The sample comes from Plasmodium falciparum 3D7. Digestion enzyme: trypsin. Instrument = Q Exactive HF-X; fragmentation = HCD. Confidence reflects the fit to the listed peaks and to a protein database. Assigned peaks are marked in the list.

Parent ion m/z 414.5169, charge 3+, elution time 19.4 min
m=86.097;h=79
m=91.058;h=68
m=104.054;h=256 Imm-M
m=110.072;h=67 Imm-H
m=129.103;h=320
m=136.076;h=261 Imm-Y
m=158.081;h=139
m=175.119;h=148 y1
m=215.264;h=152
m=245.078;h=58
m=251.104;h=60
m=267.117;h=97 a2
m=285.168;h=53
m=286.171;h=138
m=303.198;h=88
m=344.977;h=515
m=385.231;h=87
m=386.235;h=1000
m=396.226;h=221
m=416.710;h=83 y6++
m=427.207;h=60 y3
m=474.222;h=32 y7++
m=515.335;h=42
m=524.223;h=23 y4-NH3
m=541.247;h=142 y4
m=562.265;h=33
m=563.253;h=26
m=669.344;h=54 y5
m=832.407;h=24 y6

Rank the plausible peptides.
1. MYDYKNHDR, probability 99%

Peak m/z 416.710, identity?
You are looking at y6++ at m/z 416.710, which corresponds to the last 6 residues (YKNHDR), charge 2+.

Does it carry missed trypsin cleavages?
1 missed, following K5.

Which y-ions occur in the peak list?
y1, y3, y4, y5, y6 and y7.